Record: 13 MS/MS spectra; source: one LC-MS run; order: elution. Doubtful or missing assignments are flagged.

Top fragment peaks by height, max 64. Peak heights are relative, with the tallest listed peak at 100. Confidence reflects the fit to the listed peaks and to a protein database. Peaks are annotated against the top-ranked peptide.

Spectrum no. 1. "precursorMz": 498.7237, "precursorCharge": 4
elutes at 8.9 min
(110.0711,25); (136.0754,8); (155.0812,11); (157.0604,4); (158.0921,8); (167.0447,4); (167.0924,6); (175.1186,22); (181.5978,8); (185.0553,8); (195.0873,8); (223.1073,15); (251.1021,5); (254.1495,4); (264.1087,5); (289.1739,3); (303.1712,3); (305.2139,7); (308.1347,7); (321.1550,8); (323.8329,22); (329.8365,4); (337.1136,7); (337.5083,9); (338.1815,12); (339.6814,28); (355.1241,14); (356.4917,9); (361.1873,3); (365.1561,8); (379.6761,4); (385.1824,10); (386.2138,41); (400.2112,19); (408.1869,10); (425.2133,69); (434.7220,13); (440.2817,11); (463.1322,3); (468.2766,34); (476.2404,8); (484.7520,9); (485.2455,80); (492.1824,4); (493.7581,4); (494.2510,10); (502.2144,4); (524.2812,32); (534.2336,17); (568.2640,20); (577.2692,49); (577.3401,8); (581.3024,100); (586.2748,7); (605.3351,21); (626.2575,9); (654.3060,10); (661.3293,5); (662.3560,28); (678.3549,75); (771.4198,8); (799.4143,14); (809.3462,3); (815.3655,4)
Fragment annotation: y(1) 175.1186, y(2) 338.1815, y(3) 425.2133, b(1) 468.2766, b(2) 605.3351, b(2)++ 303.1712, b(3) 662.3560, b(4) 799.4143, b(4)++ 400.2112, y(1)-NH3 158.0921, y(2)-NH3 321.1550, y(3)-NH3 408.1869, b(5)-H3PO4++ 434.7220, a(1) 440.2817, a(2) 577.3401, a(4) 771.4198, Imm-H 110.0711, Imm-Y 136.0754, cleaved tag 305.2139
Best candidate: [+304.2071]-YHGHS[+79.9663]MSDPGISYR via the M+1 peak (65%); else [+304.2071]-YHGHSMS[+79.9663]DPGISYR via the M+1 peak (10%); else none of these (25%)

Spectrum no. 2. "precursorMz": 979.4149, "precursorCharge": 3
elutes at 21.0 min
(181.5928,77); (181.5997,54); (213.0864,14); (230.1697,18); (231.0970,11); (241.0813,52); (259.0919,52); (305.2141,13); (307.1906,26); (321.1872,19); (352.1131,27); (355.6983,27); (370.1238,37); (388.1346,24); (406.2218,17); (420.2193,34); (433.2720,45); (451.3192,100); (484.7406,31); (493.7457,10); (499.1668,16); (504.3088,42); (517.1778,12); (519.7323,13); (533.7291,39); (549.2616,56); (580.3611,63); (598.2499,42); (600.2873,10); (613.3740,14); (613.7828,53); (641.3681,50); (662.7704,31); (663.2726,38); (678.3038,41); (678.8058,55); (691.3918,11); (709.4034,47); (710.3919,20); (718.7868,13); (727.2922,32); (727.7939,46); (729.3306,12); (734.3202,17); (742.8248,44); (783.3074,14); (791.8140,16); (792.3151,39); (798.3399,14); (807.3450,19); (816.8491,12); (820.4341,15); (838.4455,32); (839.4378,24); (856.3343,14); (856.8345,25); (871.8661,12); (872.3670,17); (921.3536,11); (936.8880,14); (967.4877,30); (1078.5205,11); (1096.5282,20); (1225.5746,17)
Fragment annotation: b(1) 433.2720, b(2) 504.3088, b(3) 641.3681, b(3)++ 321.1872, b(6)++ 533.7291, b(7)++ 598.2499, y(2)-H2O 259.0919, y(3)-H2O 388.1346, y(4)-H2O 517.1778, b(4)-H3PO4 710.3919, b(4)-H3PO4++ 355.6983, b(5)-H3PO4 839.4378, b(5)-H3PO4++ 420.2193, b(6)-H3PO4++ 484.7406, b(7)-H3PO4++ 549.2616, a(3) 613.3740, int EEK[+304.2071] 691.3918, int EEEK[+304.2071] 820.4341, cleaved tag 305.2141
Best candidate: [+304.2071]-QAHS[+79.9663]EEEK[+304.2071]EEEEEEEEEE (90%)
Formula: C104[13C]14H181N24[15N]4O56P
Protein match: Histidine rich calcium binding protein (Hrc, G5E8J6)
Protein positions: 539-556

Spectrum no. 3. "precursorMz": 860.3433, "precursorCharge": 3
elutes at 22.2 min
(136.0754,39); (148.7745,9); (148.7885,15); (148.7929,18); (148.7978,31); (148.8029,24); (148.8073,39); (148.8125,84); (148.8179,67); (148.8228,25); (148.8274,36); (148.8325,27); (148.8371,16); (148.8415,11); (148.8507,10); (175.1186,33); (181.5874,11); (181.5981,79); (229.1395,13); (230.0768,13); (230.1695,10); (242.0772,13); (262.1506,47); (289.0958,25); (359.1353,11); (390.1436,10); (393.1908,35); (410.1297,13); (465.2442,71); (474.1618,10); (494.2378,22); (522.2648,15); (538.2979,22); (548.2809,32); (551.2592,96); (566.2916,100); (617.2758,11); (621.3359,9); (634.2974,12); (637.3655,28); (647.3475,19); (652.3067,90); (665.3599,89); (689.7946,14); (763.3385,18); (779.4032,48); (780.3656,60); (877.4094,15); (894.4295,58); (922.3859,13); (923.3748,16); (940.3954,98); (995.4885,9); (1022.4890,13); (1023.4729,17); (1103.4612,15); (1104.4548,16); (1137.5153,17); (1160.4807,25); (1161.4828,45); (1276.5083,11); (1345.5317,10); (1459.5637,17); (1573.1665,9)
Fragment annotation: y(1) 175.1186, y(2) 262.1506, y(3) 393.1908, y(4) 494.2378, y(5) 551.2592, y(6) 652.3067, y(7) 780.3656, y(8) 940.3954, y(9) 1103.4612, y(10) 1160.4807, b(1) 465.2442, b(2) 566.2916, b(3) 665.3599, b(4) 779.4032, b(5) 894.4295, b(6) 1022.4890, b(7) 1137.5153, y(6)-H2O 634.2974, y(7)-NH3 763.3385, y(8)-H2O 922.3859, y(8)-NH3 923.3748, b(2)-H2O 548.2809, b(3)-H2O 647.3475, b(5)-NH3 877.4094, a(2) 538.2979, a(3) 637.3655, int ND 230.0768, int C[+57.0215]Q 289.0958, int C[+57.0215]QT 390.1436, Imm-Y 136.0754, y(9) 13C 1104.4548
Best candidate: [+304.2071]-C[+57.0215]TVNDQN[+0.9840]S[+79.9663]DGYC[+57.0215]QTGTMSR (85%); else [+304.2071]-C[+57.0215]TVNDQ[+0.9840]NS[+79.9663]DGYC[+57.0215]QTGTMSR (5%)
Formula: C91[13C]7H157N28[15N]2O43PS3
Protein match: Desmoplakin (Dsp, E9Q557)
Protein positions: 58-76

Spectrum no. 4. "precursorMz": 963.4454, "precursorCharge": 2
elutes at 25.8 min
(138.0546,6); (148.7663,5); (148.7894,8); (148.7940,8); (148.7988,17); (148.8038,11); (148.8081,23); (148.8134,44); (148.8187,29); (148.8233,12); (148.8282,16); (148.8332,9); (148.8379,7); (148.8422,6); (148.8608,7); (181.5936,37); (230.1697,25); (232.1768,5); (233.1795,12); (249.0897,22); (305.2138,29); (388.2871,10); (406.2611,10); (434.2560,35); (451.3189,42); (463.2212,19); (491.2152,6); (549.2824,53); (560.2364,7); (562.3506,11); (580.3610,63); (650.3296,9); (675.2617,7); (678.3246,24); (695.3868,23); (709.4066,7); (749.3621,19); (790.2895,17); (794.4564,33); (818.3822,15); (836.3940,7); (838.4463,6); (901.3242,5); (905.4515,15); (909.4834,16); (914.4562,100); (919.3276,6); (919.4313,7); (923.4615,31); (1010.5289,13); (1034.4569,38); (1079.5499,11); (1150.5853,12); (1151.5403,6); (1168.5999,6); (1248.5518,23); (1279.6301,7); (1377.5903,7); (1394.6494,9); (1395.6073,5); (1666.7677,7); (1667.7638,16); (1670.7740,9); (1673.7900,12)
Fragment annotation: y(1) 451.3189, y(2) 580.3610, y(3) 695.3868, y(4) 794.4564, y(5) 909.4834, y(6) 1010.5289, b(1) 434.2560, b(2) 549.2824, b(3) 678.3246, b(4) 749.3621, y(2)-H2O 562.3506, y(7)-H3PO4 1079.5499, y(8)-H3PO4 1150.5853, y(9)-H3PO4 1279.6301, y(10)-H3PO4 1394.6494, b(5)-H3PO4 818.3822, b(6)-H3PO4 919.4313, b(7)-H3PO4 1034.4569, a(1) 406.2611, a(3) 650.3296, precursor-H3PO4++ 914.4562, cleaved tag 305.2138
Best candidate: [+304.2071]-EDEAS[+79.9663]TDVDEK[+304.2071] (65%); else [+304.2071]-EDEAST[+79.9663]DVDEK[+304.2071] (35%)
Protein match: Monocarboxylate transporter 1 (Slc16a1, P53986)
Protein positions: 457-467

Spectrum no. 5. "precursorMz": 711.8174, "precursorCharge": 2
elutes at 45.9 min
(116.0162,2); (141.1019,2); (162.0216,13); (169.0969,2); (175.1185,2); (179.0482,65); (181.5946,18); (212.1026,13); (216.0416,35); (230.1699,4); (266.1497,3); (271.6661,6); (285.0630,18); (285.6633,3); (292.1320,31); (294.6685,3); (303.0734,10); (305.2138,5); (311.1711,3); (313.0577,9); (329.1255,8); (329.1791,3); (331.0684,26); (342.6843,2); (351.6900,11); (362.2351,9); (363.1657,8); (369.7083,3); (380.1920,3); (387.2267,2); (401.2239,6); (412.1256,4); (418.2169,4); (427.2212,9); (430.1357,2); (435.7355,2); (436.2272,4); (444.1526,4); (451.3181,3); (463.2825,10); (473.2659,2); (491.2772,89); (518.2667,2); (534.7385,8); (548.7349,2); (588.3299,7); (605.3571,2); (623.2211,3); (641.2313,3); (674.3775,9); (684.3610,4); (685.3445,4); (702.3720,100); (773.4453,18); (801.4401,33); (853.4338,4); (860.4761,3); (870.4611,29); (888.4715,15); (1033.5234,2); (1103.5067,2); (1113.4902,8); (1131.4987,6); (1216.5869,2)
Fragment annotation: y(1) 179.0482, y(2) 292.1320, b(1) 362.2351, b(2) 491.2772, b(3) 588.3299, b(4) 702.3720, b(5) 801.4401, b(7) 1131.4987, b(2)-H2O 473.2659, b(4)-H2O 684.3610, b(4)-NH3 685.3445, b(6)-H3PO4 870.4611, b(7)-H3PO4 1033.5234, b(7)-H2O 1113.4902, a(2) 463.2825, a(4) 674.3775, a(5) 773.4453, a(7) 1103.5067, int PN 212.1026, int S[+79.9663]Y-CO 303.0734, int PNV 311.1711, int S[+79.9663]Y-H2O 313.0577, int S[+79.9663]Y 331.0684, int VS[+79.9663]Y-H2O 412.1256, int VS[+79.9663]Y 430.1357, int S[+79.9663]YI 444.1526, int PNVS[+79.9663]Y 641.2313, cleaved tag 305.2138
Best candidate: [+304.2071]-GEPNVS[+79.9663]YIC[+57.0215] (80%); else [+304.2071]-GEPNVSY[+79.9663]IC[+57.0215] (15%)

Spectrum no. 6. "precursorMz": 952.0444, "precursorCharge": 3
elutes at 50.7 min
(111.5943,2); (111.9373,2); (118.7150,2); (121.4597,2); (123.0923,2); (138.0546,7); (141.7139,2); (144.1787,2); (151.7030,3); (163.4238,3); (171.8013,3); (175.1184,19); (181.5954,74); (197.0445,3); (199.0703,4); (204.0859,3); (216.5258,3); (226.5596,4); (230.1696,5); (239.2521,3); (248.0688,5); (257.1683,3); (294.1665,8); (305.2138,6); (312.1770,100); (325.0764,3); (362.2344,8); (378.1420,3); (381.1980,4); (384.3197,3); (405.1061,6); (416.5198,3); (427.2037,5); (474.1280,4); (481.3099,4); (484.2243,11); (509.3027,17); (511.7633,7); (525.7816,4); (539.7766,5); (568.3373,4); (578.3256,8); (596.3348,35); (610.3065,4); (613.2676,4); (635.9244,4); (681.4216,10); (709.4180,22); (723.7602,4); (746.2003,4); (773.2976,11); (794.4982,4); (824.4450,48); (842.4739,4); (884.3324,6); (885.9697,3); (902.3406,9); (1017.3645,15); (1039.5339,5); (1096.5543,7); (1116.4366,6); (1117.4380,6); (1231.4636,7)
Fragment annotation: y(1) 175.1184, y(2) 312.1770, y(3) 427.2037, y(4) 484.2243, y(5) 613.2676, y(6) 773.2976, y(7) 902.3406, y(8) 1017.3645, y(9) 1116.4366, y(10) 1231.4636, b(1) 362.2344, b(2) 509.3027, b(3) 596.3348, b(4) 709.4180, b(5) 824.4450, b(7) 1039.5339, b(8) 1096.5543, y(2)-H2O 294.1665, y(7)-H2O 884.3324, b(3)-H2O 578.3256, a(2) 481.3099, a(3) 568.3373, a(4) 681.4216, int C[+57.0215]ED 405.1061, cleaved tag 305.2138, y(9) 13C 1117.4380
Best candidate: [+304.2071]-GFSLDQSGAS[+79.9663]C[+57.0215]EDVDEC[+57.0215]EGN[+0.9840]HR (85%); else none of these (15%)
Formula: C104[13C]7H170N31[15N]2O49PS2
Protein match: Fibrillin-1 (Fbn1, Q61554)
Protein positions: 2557-2578

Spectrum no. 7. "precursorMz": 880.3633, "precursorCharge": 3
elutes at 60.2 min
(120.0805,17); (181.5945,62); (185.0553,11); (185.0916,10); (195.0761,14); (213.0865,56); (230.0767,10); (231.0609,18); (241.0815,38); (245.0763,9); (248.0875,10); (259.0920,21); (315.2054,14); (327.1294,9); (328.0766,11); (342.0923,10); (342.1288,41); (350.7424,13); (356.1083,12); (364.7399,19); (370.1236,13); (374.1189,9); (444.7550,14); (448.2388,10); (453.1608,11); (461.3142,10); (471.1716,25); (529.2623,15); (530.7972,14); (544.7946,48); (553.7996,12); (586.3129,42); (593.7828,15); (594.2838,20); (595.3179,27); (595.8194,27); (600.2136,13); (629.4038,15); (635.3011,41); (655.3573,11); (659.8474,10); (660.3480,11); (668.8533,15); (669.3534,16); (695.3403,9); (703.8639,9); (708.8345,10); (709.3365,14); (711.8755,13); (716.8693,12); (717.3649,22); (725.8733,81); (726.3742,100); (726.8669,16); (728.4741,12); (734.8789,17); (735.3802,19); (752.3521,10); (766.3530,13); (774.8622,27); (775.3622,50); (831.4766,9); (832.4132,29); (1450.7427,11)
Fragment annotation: y(2) 248.0875, b(1) 461.3142, b(6)++ 529.2623, b(7)++ 593.7828, b(10)++ 774.8622, y(2)-H2O 230.0767, y(2)-NH3 231.0609, b(3)-H3PO4 629.4038, b(3)-H3PO4++ 315.2054, b(4)-H3PO4 728.4741, b(4)-H3PO4++ 364.7399, b(5)-H3PO4++ 444.7550, b(7)-H3PO4++ 544.7946, b(8)-H3PO4++ 595.3179, b(8)-H2O++ 635.3011, b(9)-H3PO4++ 668.8533, b(9)-H2O++ 708.8345, b(10)-H3PO4 1450.7427, b(10)-H3PO4++ 725.8733, b(10)-NH3++ 766.3530, int NPD 327.1294, int PDE 342.1288, int DEE-H2O 356.1083, int DEE 374.1189, int PDEE 471.1716, int PDEEE 600.2136, Imm-F 120.0805, b(7)++ 13C 594.2838, b(8)-H3PO4++ 13C 595.8194, b(9)-H3PO4++ 13C 669.3534, b(9)-H2O++ 13C 709.3365, b(10)-H3PO4++ 13C 726.3742, b(10)++ 13C 775.3622
Best candidate: [+304.2071]-RVS[+79.9663]VC[+57.0215]AETFNPDEEEEDND (99%)
Formula: C98[13C]7H161N26[15N]2O47PS
Protein match: cAMP-dependent protein kinase type II-alpha regulatory subunit (Prkar2a, P12367)
Protein positions: 94-112

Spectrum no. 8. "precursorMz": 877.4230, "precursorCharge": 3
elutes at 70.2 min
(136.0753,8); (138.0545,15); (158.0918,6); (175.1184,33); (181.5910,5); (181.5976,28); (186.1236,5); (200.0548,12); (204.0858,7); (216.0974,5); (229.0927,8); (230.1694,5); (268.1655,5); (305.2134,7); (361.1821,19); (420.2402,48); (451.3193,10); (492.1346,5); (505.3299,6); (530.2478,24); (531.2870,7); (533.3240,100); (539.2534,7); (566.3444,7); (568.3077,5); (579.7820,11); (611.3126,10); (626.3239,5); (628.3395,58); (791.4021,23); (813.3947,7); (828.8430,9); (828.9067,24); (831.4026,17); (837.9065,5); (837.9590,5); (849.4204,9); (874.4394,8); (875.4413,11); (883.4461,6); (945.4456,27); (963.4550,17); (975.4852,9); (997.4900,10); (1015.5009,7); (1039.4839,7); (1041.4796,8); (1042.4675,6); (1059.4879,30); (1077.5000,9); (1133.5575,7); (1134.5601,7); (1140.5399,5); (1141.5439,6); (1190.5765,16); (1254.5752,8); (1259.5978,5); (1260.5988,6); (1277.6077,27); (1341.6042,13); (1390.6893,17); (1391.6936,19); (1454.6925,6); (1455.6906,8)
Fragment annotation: y(1) 175.1184, y(3) 361.1821, y(5) 531.2870, y(6) 628.3395, y(7) 791.4021, y(9) 1039.4839, y(10) 1140.5399, y(12) 1254.5752, y(13) 1341.6042, y(14) 1454.6925, b(1) 420.2402, b(2) 533.3240, y(1)-NH3 158.0918, y(6)-NH3 611.3126, y(8)-CH4SO 874.4394, y(9)-CH4SO 975.4852, y(11)-CH4SO 1133.5575, y(12)-CH4SO 1190.5765, y(13)-CH4SO 1277.6077, y(14)-CH4SO 1390.6893, a(2) 505.3299, int GGT 216.0974, int NN 229.0927, int PGI 268.1655, Imm-Y 136.0753, cleaved tag 305.2134, y(8)-CH4SO 13C 875.4413, y(11)-CH4SO 13C 1134.5601, y(10) 13C 1141.5439, y(14)-CH4SO 13C 1391.6936, y(14) 13C 1455.6906
Best candidate: [+304.2071]-DLY[+79.9663]ANNVLSGGTTM[+15.9949]YPGIADR via the M+2 peak (85%); else none of these (15%)
Formula: C104[13C]7H176N27[15N]2O40PS

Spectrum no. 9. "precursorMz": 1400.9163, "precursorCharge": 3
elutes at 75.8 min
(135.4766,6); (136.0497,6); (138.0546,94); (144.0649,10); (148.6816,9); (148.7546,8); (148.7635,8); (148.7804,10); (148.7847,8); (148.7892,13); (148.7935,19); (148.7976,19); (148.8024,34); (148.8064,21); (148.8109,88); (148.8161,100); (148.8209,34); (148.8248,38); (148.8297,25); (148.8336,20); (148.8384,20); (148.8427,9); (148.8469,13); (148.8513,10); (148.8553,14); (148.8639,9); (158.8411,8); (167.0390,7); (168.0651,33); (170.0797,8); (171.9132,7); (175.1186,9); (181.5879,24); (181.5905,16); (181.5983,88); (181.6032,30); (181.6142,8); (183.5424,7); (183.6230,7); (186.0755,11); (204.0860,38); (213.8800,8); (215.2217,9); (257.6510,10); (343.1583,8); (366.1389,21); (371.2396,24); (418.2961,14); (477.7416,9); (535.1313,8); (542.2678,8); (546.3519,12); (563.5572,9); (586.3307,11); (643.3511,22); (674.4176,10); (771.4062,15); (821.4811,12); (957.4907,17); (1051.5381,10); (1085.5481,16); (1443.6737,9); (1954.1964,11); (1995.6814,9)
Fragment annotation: y(1) 175.1186, y(3) 371.2396, y(5) 586.3307, y(6) 643.3511, y(7) 771.4062, y(8) 957.4907, y(10) 1085.5481, b(1) 418.2961, b(2) 546.3519, b(3) 674.4176, b(4) 821.4811, b(6) 1051.5381
Best candidate: [+304.2071]-IQQFDDEEEEEEEGQGSAESDGEY[+79.9663]GAWQGSQPVR via the M+1 peak (40%); else [+304.2071]-IQQFDDEEEEEEEGQGSAES[+79.9663]DGEYGAWQGSQPVR via the M+1 peak (30%); else [+304.2071]-IQQFDDEEEEEEEGQGS[+79.9663]AESDGEYGAWQGSQPVR via the M+1 peak (20%)
Protein match: Serine/threonine-protein phosphatase 6 regulatory subunit 1 (Ppp6r1, Q7TSI3)
Protein positions: 617-650

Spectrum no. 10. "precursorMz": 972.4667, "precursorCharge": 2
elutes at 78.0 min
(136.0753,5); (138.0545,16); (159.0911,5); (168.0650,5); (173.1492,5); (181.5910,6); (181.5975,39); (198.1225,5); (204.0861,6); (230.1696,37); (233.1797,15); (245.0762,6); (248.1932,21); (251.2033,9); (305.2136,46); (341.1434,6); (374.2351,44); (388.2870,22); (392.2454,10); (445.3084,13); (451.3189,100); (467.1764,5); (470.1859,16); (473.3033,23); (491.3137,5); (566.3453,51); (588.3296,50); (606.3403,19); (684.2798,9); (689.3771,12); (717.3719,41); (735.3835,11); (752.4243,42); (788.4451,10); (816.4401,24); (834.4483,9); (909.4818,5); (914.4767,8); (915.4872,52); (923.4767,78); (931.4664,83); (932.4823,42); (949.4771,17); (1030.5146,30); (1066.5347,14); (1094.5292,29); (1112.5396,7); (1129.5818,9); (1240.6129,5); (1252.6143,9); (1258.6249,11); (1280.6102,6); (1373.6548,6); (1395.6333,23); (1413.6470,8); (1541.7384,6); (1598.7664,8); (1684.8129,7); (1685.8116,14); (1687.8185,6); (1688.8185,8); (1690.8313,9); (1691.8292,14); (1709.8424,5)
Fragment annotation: y(1) 451.3189, y(2) 566.3453, y(3) 752.4243, b(1) 392.2454, b(2) 491.3137, b(3) 606.3403, b(4) 735.3835, b(5) 834.4483, b(6) 949.4771, b(2)-H2O 473.3033, b(3)-H2O 588.3296, b(4)-H2O 717.3719, b(5)-H2O 816.4401, b(6)-H2O 931.4664, precursor-H3PO4++ 923.4767, int DE 245.0762, Imm-Y 136.0753, Imm-W 159.0911, cleaved tag 305.2136
Best candidate: [+304.2071]-SVDEVN[+0.9840]Y[+79.9663]WDK[+304.2071] (90%)
Formula: C72[13C]14H129N14[15N]4O30P
Protein match: 2-oxoisovalerate dehydrogenase subunit alpha, mitochondrial (Bckdha, P50136)
Protein positions: 344-353

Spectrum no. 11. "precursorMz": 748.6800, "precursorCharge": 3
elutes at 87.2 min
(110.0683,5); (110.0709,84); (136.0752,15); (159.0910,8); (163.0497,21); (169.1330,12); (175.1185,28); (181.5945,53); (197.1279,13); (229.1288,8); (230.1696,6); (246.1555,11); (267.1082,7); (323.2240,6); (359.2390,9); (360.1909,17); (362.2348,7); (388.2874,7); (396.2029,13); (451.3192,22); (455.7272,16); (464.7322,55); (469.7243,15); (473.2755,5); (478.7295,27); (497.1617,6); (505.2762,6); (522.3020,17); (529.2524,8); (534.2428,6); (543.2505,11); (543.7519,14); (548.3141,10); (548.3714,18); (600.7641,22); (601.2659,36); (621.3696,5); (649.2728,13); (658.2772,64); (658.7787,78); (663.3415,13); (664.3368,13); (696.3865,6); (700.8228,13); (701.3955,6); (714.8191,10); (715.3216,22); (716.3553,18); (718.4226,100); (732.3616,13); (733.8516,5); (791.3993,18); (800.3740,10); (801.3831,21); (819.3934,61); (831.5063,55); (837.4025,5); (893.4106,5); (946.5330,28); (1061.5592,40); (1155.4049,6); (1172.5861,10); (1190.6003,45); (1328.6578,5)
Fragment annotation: y(1) 175.1185, y(2) 246.1555, y(3) 359.2390, y(4) 522.3020, y(5) 621.3696, y(6) 718.4226, y(7) 831.5063, y(8) 946.5330, y(9) 1061.5592, y(10) 1190.6003, y(11)++ 664.3368, b(1) 362.2348, b(2) 548.3141, b(3) 663.3415, y(2)-NH3 229.1288, y(4)-NH3 505.2762, y(6)-NH3 701.3955, y(10)-H2O 1172.5861, b(4)-H3PO4 732.3616, b(5)-H3PO4 819.3934, b(6)-H3PO4++ 478.7295, b(7)-H3PO4++ 543.2505, b(8)-H3PO4++ 600.7641, b(9)-H3PO4++ 658.2772, b(10)-H3PO4++ 714.8191, int PV-CO 169.1330, int PV 197.1279, int HE 267.1082, int PVY 360.1909, int LPVY 473.2755, int HEDD 497.1617, Imm-H 110.0709, Imm-Y 136.0752, Imm-W 159.0910, b(7)-H3PO4++ 13C 543.7519, b(9)-H3PO4++ 13C 658.7787
Best candidate: [+304.2071]-GWDS[+79.9663]SHEDDLPVYLAR (80%); else [+304.2071]-GWDSS[+79.9663]HEDDLPVYLAR (15%)
Protein match: Dihydropyrimidinase-like 3 (Dpysl3, E9PWE8)
Protein positions: 7-22

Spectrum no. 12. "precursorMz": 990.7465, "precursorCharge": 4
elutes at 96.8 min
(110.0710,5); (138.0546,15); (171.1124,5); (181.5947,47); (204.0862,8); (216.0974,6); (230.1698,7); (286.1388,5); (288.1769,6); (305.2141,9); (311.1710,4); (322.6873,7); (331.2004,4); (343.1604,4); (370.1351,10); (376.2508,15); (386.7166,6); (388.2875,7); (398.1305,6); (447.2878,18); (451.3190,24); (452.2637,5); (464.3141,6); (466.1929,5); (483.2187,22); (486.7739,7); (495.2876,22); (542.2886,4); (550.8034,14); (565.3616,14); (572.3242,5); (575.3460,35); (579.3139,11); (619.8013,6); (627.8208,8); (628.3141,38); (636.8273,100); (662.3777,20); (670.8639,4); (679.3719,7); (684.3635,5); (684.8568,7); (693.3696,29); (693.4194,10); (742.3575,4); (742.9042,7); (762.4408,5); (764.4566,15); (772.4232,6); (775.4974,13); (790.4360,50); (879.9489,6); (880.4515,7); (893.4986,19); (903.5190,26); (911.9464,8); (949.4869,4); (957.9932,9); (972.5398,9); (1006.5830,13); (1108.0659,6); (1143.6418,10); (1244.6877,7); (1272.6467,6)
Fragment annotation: y(1) 451.3190, y(2) 565.3616, y(3) 693.4194, y(4) 764.4566, y(5) 893.4986, y(6) 1006.5830, y(7) 1143.6418, y(7)++ 572.3242, y(8) 1244.6877, y(13)++ 911.9464, b(1) 376.2508, b(2) 447.2878, b(3) 575.3460, b(4) 662.3777, b(5) 790.4360, b(6) 903.5190, y(13)-CH4SO++ 879.9489, b(5)-H2O 772.4232, b(7)-H3PO4 972.5398, b(10)-H3PO4 1272.6467, a(5) 762.4408, int VA 171.1124, int QS 216.0974, int GDL 286.1388, Imm-H 110.0710, cleaved tag 305.2141, y(13)-CH4SO++ 13C 880.4515
Best candidate: [+304.2071]-AAQSQLS[+79.9663]QGDLVVAIDGVNTDTM[+15.9949]THLEAQNK[+304.2071] via the M+1 peak (99%)
Formula: C151[13C]14H275N42[15N]4O61PS
Protein match: LIM domain-binding protein 3 (Ldb3, Q9JKS4)
Protein positions: 38-68

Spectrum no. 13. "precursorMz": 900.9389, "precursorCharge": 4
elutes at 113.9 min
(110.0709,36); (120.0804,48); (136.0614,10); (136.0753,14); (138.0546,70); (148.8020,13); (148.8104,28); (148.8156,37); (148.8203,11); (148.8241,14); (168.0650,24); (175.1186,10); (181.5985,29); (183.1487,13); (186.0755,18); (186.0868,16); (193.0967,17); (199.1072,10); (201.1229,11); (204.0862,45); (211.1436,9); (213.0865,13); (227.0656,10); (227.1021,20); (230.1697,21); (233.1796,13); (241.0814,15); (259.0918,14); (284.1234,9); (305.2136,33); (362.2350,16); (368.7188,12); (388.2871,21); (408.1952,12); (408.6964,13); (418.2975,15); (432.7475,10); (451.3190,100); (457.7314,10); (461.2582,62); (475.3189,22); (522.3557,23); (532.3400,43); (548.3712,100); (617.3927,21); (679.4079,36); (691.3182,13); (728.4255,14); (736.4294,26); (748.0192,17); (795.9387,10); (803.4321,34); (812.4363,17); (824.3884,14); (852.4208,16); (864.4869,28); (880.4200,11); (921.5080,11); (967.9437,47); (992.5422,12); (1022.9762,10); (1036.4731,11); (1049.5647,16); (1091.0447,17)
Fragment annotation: -
Best candidate: unknown

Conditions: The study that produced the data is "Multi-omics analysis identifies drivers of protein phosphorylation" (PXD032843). Material from Mus musculus was analysed. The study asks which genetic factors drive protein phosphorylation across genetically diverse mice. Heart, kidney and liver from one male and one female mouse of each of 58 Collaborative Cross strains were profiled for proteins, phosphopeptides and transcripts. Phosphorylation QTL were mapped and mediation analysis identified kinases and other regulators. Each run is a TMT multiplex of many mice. Enzyme: trypsin. Fragmentation technique: HCD.